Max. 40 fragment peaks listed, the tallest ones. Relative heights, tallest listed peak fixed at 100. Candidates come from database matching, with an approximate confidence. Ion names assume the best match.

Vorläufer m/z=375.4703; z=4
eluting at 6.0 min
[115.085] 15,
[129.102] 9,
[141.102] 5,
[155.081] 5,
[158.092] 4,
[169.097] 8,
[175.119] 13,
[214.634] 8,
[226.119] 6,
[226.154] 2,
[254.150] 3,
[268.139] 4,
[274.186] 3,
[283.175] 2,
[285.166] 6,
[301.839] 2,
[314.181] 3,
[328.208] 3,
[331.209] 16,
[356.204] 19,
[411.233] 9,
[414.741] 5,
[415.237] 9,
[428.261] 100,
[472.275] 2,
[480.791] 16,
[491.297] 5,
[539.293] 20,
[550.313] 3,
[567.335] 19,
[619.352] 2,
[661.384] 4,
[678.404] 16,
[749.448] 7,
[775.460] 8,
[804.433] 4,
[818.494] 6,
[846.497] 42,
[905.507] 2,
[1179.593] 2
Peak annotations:
m/z 141.102: internal-AP-CO
m/z 155.081: internal-PG
m/z 158.092: y1-NH3
m/z 169.097: internal-AP
m/z 175.119: y1
m/z 214.634: y4++
m/z 226.119: internal-PQ
m/z 226.154: internal-PK
m/z 254.150: internal-PGV
m/z 268.139: b2-NH3
m/z 274.186: y2
m/z 285.166: b2
m/z 314.181: y3-NH3
m/z 328.208: a3
m/z 331.209: y3
m/z 356.204: b3
m/z 411.233: y8++
m/z 414.741: b8-H2O++
m/z 415.237: b8-NH3++
m/z 428.261: y4
m/z 472.275: b9++
m/z 491.297: internal-PPKPA
m/z 539.293: y5-NH3
m/z 550.313: b5
m/z 619.352: internal-PKPAPQ
m/z 661.384: b6-NH3
m/z 678.404: b6
m/z 775.460: b7
m/z 804.433: y8-NH3
m/z 818.494: a8
m/z 846.497: b8
Likeliest peptide: QRAPPKPAPQPGVR - near certain
Error: -0.5 ppm
Matched intensity: 82%
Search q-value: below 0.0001
Precursor neutral mass: 1497.852 Da

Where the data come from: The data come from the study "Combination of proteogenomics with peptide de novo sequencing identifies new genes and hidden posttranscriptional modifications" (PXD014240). This one is from Sordaria macrospora. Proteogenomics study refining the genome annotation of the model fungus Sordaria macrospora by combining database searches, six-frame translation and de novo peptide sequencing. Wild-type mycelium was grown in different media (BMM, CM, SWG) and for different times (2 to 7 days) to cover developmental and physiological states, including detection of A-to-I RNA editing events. Sample conditions: strain: R19027 (wild type); genotype: wild type; genome: PRJNA391581; material: mycelium; time: 7 days; medium: BMM liquid medium; method: trypsin digestion, pH 8. The proteins underwent trypsin digestion.